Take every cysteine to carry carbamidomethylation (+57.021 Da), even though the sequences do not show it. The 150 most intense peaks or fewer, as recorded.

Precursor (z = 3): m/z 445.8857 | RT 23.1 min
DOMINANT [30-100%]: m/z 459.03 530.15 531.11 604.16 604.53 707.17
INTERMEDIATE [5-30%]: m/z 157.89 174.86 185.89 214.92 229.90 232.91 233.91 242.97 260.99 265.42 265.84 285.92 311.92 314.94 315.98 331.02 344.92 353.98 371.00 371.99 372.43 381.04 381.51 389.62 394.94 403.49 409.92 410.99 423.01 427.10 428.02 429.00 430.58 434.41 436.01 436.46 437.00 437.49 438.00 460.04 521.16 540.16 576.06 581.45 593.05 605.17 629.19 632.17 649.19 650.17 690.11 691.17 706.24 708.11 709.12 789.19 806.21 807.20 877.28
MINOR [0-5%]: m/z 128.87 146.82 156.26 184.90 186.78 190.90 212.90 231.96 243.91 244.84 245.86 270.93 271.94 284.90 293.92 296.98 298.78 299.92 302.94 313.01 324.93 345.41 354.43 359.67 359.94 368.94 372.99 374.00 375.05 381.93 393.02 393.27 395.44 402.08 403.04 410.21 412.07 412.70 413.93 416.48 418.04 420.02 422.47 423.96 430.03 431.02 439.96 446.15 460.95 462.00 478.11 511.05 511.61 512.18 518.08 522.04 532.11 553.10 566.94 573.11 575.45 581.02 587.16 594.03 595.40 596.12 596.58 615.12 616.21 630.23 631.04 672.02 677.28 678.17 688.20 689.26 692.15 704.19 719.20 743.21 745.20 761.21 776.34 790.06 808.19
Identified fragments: 174.86 (y1), 311.92 (y2), 314.94 (b3 or y5^2+), 371.99 (y6^2+), 403.49 (b7^2+), 459.03 (y3), 478.11 (b4), 530.15 (y4), 531.11 (y4 13C), 593.05 (b5), 594.03 (b5 13C), 604.16 (y10^2+), 629.19 (y5), 630.23 (y5 13C), 707.17 (b6), 708.11 (b6 13C), 743.21 (y6), 806.21 (b7), 807.20 (b7 13C), 877.28 (b8)
Putative peptide: KGEYDNVAFHR - firm, 99%
PTMs: none; Elemental formula: C59H86N18O18; Precursor error: -1.1 ppm; Share of listed intensity explained: 37%; Backbone bonds with an ion: 8 of 10; Precursor neutral mass: 1334.635 Da

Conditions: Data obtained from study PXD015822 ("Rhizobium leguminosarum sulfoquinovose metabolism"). Source organism: Rhizobium cf. leguminosarum. Experimental condition: material: whole cell lysate; treatment: sulfoquinovose. Protease used: trypsin. The instrument was LTQ Orbitrap Elite, and the fragmentation method was CID. The fragment scans are low resolution (about ±0.5 m/z).